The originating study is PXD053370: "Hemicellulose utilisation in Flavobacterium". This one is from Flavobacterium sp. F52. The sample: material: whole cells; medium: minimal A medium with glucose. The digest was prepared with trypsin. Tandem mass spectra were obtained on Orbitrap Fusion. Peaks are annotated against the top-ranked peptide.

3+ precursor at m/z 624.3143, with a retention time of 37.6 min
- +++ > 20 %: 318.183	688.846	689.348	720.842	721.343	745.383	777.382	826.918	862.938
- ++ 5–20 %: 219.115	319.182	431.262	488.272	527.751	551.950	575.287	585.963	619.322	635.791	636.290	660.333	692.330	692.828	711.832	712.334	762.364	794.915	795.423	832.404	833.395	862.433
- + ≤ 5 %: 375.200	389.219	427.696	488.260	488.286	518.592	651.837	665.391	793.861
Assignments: y(6)²⁺ (427.696), y(8)²⁺ +SL (527.751), y(10)²⁺ +TD (635.791), y(11)²⁺ +L (692.330), y(12)²⁺ +G (720.842), y(13)²⁺ +L (777.382), y(13)³⁺ (518.592), y(14)²⁺ +V (826.918), y(15)²⁺ +A (862.433), b(2) +FA (219.115), b(3) +V (318.183), b(4) +L (431.262), b(5) +G (488.286), y(5)-H2O (689.348), y(11)-CH4SO²⁺ (660.333), y(12)-CH4SO²⁺ (688.846), y(12)-H2O²⁺ (711.832), y(12)-NH3²⁺ (712.334), y(13)-CH4SO²⁺ (745.383), y(14)-CH4SO²⁺ (794.915), y(10)²⁺ isotope (636.290), y(11)²⁺ isotope (692.828), y(12)²⁺ isotope (721.343)
Rank 1: FAVLGLTDSLM(ox)QEM(ox)RK [99%]
Error: -6.3 ppm | Bond coverage: 8 of 15 | Observed mass: 1869.921 Da | Stretches of unproven order: T7-D8, S9-L10, M11-K16